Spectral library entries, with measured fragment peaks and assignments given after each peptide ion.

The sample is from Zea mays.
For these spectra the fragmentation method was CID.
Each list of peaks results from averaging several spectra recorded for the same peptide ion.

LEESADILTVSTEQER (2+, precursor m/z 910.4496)
372.170 17 "b3",
403.142 9 "int ESAD",
498.204 10,
500.260 11,
512.229 27 "b5-H2O",
516.223 19,
561.250 12 "y4",
611.308 6,
627.250 18 "b6-H2O",
629.309 15,
645.260 51 "b6",
647.258 11,
662.303 30 "y5",
669.301 9,
713.336 10,
730.351 33 "a7",
740.338 16 "b7-H2O",
749.329 100 "y6",
758.348 34 "b7",
843.478 15,
848.396 50 "y7",
853.404 11 "b8-H2O",
859.393 8,
871.430 22 "b8",
931.437 12 "y8-H2O",
949.445 95 "y8",
951.464 10,
954.469 11 "b9-H2O",
975.548 15,
976.564 19,
1035.526 9,
1053.524 13 "b10-H2O",
1062.524 65 "y9",
1175.626 12 "y10",
1176.603 8,
1290.643 18 "y11",
1291.630 15 "y11 M+1"
Reliability: almost certain, 99%

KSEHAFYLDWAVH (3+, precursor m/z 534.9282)
326.177 15 "y3",
336.670 12,
350.668 12 "b6 2+",
354.137 7 "int SEH",
373.142 14 "int DWA",
418.202 22,
432.198 19 "b7 2+",
453.163 8,
465.202 10 "b4-NH3",
482.228 32 "b4",
486.227 13 "int LDWA",
512.253 37 "y4",
525.270 11 "a5",
529.245 18 "p-NH3 3+",
546.252 15 "b9 2+",
553.265 52 "b5",
572.238 15,
627.279 100 "y5",
649.290 11,
672.336 18 "a6",
674.812 12 "b11 2+",
682.319 11 "b6-H2O",
683.307 20 "b6-NH3",
700.331 68 "b6",
735.301 11,
737.829 19 "y12 2+",
740.362 78 "y6",
748.355 9,
835.400 11 "a7",
847.369 9,
863.393 46 "b7",
903.422 38 "y7",
976.474 6 "b8",
1050.491 13 "y8",
1091.498 10 "b9"
Reliability: almost certain, 99%

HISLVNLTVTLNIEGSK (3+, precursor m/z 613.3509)
201.099 7,
332.691 9 "b6 2+",
408.216 8,
409.183 9,
420.196 6 "y4",
439.763 9,
451.259 13 "b4",
466.281 10,
533.278 12 "y5",
544.243 6,
550.326 32 "b5",
553.277 7,
604.282 11,
619.333 14,
623.264 9,
630.304 9 "y6-NH3",
637.388 7,
647.323 46 "y6",
664.366 85 "b6",
714.452 10,
720.299 6,
742.857 9,
747.399 12,
760.408 40 "y7",
777.454 21 "b7",
779.452 6,
811.956 7,
815.898 6,
817.356 21,
830.442 6,
843.458 11 "y8-H2O",
844.448 14,
860.475 30 "b8-H2O",
861.456 100 "y8",
878.495 14 "b8",
960.533 48 "y9",
964.441 16,
993.546 8,
1043.572 7 "y10-H2O",
1061.567 22 "y10"
Reliability: almost certain, 99%